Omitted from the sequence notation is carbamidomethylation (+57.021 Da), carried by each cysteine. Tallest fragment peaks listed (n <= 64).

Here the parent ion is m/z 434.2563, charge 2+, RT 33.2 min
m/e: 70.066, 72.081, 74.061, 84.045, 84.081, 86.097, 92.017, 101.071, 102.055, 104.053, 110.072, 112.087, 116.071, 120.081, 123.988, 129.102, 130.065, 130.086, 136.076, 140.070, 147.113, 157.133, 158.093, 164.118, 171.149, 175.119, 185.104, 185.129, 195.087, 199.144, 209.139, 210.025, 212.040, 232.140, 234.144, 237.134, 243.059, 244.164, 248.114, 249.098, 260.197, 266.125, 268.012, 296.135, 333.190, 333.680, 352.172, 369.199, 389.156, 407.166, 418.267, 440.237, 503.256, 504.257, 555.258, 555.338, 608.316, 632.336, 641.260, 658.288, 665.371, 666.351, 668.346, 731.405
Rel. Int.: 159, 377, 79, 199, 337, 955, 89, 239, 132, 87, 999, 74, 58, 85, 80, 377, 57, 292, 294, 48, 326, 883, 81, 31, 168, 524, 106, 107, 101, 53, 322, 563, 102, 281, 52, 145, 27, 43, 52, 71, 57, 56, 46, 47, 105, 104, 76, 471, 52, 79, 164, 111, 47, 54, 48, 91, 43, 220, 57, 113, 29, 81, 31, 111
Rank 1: AIQHGTLK (fairly confident, 95%)
Mods: none
Mass error: +0.7 ppm
Matched intensity: 48%
Measured neutral mass: 866.498 Da
Stretches of unproven order: A1-I2, Q3-H4, G5-T6
Peak labels: 147.113 y1 | 260.197 y2 | 418.267 y4 | 185.129 b2 | 608.316 b6 | 129.102 y1-H2O | 130.086 y1-NH3 | 665.371 y6-H2O | 666.351 y6-NH3 | 333.190 y6-H2O++ | 333.680 y6-NH3++ | 157.133 a2 | 296.135 internal HGT | 74.061 immonium T | 84.045 immonium Q-NH3 | 84.081 immonium K-NH3 | 86.097 immonium L/I | 101.071 immonium Q | 110.072 immonium H

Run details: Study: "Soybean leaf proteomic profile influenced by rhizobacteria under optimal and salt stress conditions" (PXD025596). Sample from Glycine max. Experimental condition: material: leaf; setting: growth chamber, vermiculite; time: 28 days after planting. Digestion protease: trypsin. The measurements were made on Q Exactive HF.